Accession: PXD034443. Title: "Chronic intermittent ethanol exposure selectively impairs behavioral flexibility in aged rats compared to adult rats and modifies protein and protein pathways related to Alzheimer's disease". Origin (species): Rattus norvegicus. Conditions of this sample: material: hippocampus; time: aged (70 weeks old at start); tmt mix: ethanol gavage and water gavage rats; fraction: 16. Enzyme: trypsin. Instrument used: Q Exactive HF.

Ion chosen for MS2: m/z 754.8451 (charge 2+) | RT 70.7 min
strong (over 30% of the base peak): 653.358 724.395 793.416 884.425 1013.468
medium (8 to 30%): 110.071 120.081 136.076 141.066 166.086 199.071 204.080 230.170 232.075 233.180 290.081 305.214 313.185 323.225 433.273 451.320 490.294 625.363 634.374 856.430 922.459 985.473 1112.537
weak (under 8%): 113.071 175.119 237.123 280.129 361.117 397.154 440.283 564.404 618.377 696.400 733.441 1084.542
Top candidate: [+304.2071]-QGYAC[+57.0215]EVC[+57.0215]AF 0.99
Chemical formula: C59[13C]7H98N14[15N]2O20S2
Mass error: -0.3 ppm
Share of listed intensity explained: 72%
Bonds covered: 9 of 9
Protein: Serine/threonine-protein kinase MRCK beta (Cdc42bpb, Q7TT49)
Species: Rattus norvegicus
Precursor neutral mass: 1507.676 Da
Termini: one end was not made by the enzyme
Order not shown by the fragments: none
What each peak is:
y1+ 166.086
y2+ 237.123
y3+ 397.154
b1+ 433.273
b2+ 490.294
b3+ 653.358
b4+ 724.395
b5+ 884.425
b6+ 1013.468
b7+ 1112.537
a3+ 625.363
a4+ 696.400
a5+ 856.430
a6+ 985.473
a7+ 1084.542
int. AC[+57.0215]-CO 204.080
int. AC[+57.0215] 232.075
int. C[+57.0215]E 290.081
int. AC[+57.0215]E 361.117
immonium F 120.081
immonium Y 136.076
tag ion 305.214